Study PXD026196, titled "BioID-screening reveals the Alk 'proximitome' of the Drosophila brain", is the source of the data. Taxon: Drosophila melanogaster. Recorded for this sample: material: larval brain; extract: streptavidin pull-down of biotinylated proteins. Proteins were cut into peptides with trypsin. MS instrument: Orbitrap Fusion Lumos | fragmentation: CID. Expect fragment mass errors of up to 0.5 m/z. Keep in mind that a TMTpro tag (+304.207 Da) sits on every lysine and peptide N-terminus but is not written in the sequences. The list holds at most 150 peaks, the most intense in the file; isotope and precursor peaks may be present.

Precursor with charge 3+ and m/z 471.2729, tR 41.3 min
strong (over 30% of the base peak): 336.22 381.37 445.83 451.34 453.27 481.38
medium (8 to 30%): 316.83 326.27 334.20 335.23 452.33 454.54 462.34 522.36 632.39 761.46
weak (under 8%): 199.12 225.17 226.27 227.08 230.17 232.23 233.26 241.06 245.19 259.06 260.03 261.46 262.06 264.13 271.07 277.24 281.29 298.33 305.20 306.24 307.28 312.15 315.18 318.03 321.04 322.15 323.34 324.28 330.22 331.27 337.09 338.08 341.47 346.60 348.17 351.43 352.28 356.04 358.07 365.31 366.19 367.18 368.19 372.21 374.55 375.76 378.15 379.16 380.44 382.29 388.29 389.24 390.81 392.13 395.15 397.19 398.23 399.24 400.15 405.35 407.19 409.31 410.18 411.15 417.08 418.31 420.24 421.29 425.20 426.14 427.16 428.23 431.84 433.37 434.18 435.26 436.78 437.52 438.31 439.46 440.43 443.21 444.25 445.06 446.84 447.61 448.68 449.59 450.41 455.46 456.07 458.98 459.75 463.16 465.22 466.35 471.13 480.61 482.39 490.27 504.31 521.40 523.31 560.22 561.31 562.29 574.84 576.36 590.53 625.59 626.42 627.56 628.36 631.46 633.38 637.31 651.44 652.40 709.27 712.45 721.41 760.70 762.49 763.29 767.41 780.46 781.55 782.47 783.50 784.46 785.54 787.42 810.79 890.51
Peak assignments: 451.34 = y1 +K, 522.36 = y2 +A, 651.44 = y3 +E, 326.27 = y3^2, 780.46 = y4 +E, 390.81 = y4^2, 561.31 = b3 +ANA, 632.39 = b4 +A, 316.83 = b4^2, 761.46 = b5 +E, 381.37 = b5^2, 445.83 = b6^2 +E, 481.38 = b7^2 +A, 462.34 = a2, 452.33 = y1 M+1, 523.31 = y2 M+1, 562.29 = b3 M+1, 652.40 = y3 M+1
Candidates:
#1 ANAAEEAK, probability 98%
Modified residues: only the fixed ones | Theoretical neutral mass: 1410.7964 Da | Error: +0.3 ppm | Share of listed intensity explained: 53% | Bond coverage: 5 of 7 | From protein: Acetyl-CoA carboxylase, isoform A (Acc, A1Z784) | Position in protein: 1419-1426 | Taxon: Drosophila melanogaster | Order not shown by the fragments: A1-A3